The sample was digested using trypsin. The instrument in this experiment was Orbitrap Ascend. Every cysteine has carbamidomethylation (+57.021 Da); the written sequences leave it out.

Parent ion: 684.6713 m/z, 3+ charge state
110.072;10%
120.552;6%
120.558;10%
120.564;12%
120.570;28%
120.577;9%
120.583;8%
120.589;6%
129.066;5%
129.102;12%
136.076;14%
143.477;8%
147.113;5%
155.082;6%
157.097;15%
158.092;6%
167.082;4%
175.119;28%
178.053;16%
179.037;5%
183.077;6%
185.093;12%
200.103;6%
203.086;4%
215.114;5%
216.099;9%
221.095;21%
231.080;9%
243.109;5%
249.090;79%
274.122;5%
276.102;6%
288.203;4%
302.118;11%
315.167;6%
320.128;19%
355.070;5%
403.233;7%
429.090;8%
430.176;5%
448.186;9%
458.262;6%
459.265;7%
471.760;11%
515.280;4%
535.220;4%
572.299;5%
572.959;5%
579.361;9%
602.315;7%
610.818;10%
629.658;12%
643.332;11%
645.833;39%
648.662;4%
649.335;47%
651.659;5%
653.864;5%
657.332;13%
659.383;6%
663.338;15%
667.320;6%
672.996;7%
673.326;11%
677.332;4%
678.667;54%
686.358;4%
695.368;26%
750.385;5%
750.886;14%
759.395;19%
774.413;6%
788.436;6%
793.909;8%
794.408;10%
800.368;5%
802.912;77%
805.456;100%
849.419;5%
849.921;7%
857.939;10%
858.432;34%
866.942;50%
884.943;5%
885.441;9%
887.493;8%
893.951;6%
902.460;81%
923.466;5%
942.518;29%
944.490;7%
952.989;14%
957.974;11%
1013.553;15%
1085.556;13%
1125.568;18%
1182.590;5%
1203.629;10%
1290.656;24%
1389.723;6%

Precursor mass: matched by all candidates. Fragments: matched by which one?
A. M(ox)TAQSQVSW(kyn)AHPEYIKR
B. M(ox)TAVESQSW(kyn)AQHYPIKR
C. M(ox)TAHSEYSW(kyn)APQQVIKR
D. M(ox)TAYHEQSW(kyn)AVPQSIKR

Answer: A (M(ox)TAQSQVSW(kyn)AHPEYIKR). Tally of matched b and y ions: 22 for A, 6 for B, 6 for C and 6 for D.

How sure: 0.90
Fragment annotation: imm. H (110.072), imm. Y (136.076), y1-NH3 (158.092), y1 (175.119), b2-CH4SO (185.093), internal AQ (200.103), internal QS (216.099), a2 (221.095), b2-H2O (231.080), b2 (249.090), b3-H2O (302.118), internal SQV (315.167), b3 (320.128), y6++ (403.233), b4-H2O (430.176), b4 (448.186), y7++ (471.760), b5 (535.220), y4 (579.361), y9++ (602.315), y10++ (645.833), prec-CH4SO+++ (663.338), prec-H2O+++ (678.667), y11-H2O++ (686.358), y11++ (695.368), y12-H2O++ (750.385), y12-NH3++ (750.886), y12++ (759.395), y6-NH3 (788.436), y13-H2O++ (793.909), y13-H2O++ isotope (794.408), y13++ (802.912), y6 (805.456), y14-H2O++ (857.939), y14-NH3++ (858.432), y14++ (866.942), y15-NH3++ (893.951), y15++ (902.460), y7 (942.518), y16++ (952.989), y8 (1013.553), y9 (1203.629), y10 (1290.656), y11 (1389.723)